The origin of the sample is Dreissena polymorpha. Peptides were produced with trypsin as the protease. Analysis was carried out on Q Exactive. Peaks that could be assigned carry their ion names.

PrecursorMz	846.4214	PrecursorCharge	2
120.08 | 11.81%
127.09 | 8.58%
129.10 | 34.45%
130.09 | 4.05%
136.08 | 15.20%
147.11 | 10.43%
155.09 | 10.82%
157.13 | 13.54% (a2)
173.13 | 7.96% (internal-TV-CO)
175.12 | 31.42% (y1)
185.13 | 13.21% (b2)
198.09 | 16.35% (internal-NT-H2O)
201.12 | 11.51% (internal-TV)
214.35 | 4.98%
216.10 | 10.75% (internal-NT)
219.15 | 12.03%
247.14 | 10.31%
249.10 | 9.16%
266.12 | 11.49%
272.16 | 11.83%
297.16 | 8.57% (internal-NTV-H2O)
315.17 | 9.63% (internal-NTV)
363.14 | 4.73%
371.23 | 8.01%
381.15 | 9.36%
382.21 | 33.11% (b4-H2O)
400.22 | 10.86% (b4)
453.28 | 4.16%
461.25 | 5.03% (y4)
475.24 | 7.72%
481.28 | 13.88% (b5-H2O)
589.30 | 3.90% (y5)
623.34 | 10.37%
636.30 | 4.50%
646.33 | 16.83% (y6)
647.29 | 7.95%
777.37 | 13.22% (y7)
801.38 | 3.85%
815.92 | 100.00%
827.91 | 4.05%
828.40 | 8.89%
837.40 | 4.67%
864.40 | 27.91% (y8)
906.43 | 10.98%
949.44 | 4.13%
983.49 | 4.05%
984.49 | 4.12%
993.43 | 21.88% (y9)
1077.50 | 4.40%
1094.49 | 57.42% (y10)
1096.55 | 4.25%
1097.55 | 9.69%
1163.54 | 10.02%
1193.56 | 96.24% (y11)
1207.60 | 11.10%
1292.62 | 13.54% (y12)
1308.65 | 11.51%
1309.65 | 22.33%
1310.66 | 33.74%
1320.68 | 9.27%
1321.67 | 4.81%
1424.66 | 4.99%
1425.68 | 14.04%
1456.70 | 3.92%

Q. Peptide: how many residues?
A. Length: 16 residues.

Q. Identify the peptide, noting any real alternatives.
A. {"AINTVVTESMGQAQSR": "near certain"}

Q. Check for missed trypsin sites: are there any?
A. Missed cleavages: none.

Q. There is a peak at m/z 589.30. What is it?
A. The signal at m/z 589.30 corresponds to y5, namely the last 5 residues (QAQSR), charge 1+.

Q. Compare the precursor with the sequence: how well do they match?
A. The computed m/z is 846.4227; the error is therefore -1.5 ppm.

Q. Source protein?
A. Aspartate aminotransferase (DPMN_164092, A0A9D4ESB0), residues 396 to 411; it is shared, with other genes numbering 1.